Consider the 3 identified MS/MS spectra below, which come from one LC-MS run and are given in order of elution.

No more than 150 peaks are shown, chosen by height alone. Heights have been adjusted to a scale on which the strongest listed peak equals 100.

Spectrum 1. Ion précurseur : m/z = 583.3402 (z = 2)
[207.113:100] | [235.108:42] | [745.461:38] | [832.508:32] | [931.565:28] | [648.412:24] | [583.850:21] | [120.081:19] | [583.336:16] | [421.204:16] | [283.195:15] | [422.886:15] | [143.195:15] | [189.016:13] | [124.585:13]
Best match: SFVSPPVLSPK(+8) [probable]
Fragment ions:
| m/z | ion |
|---|---|
| 207.113 | a2 |
| 235.108 | b2 |
| 745.461 | y7 |
| 832.508 | y8 |
| 931.565 | y9 |
| 648.412 | y6 |
| 120.081 | immonium F |
| 583.336 | precursor(2+) |
| 421.204 | b4 |

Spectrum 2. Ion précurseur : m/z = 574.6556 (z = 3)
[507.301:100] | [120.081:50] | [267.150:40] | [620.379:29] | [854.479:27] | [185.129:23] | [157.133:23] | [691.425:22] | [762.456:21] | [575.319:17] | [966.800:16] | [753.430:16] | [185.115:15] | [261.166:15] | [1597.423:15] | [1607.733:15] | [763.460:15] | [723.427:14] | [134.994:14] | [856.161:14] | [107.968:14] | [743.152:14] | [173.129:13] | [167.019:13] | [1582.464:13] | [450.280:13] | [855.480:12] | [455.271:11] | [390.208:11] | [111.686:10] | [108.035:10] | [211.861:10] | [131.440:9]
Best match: IATTTASAATAAAIGATPR(+6) [probable]
Fragment ions:
| m/z | ion |
|---|---|
| 507.301 | y5 |
| 620.379 | y6 |
| 185.129 | b2 |
| 157.133 | a2 |
| 691.425 | y7 |
| 762.456 | y8 |
| 261.166 | y2-17 |
| 763.460 | y8 M+1 |
| 450.280 | y4 |

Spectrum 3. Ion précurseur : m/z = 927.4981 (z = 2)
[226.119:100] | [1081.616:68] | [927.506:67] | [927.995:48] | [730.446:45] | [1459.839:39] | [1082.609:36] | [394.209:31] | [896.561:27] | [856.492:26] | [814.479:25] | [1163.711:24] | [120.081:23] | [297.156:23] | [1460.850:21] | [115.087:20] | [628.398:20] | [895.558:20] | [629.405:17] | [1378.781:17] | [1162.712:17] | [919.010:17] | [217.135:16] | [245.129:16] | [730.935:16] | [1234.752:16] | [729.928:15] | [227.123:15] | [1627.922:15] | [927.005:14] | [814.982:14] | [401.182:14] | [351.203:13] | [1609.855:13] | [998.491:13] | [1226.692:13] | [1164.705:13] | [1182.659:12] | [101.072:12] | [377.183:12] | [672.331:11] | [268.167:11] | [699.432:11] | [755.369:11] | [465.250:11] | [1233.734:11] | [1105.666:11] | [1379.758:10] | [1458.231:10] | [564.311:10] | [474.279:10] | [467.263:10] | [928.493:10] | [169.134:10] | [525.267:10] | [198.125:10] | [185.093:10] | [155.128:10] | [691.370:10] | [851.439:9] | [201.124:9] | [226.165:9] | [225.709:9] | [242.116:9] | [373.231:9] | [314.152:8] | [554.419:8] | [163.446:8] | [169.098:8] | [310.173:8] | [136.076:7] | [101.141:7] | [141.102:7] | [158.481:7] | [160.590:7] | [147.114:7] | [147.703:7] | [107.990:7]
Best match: FPSSGPVTPQPTALTFAK(+8) [secure]
Fragment ions:
| m/z | ion |
|---|---|
| 1081.616 | y10 |
| 856.492 | y8 |
| 120.081 | immonium F |
| 1378.781 | y13 |
| 217.135 | a2 |
| 245.129 | b2 |
| 401.182 | b4-18 |
| 1609.855 | y16 |
| 998.491 | b10 |
| 1182.659 | y11 |
| 101.072 | immonium Q |
| 672.331 | b7 |
| 755.369 | b8-18 |
| 474.279 | y4 |
| 525.267 | int(PSSGPV) |
| 155.128 | y1 |
| 226.165 | y2 |
| 373.231 | y3 |
| 314.152 | b3-18 |

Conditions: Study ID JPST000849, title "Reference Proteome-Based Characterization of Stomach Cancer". Source organism: Homo sapiens. Quantitative proteomic characterization of stomach (gastric) cancer cell lines using a SILAC-labelled reference proteome as an internal standard. Several gastric cancer cell lines (SNU-1, SNU-5, SNU-16, MKN-45, MKN-74) were analysed with replicates and peptide fractionation. Experimental condition: strain: MKN-45; material: cells; health: stomach cancer; fraction: fraction 7. The peptides come from proteins digested with trypsin. For these measurements the instrument was Q Exactive and fragmentation was done by HCD.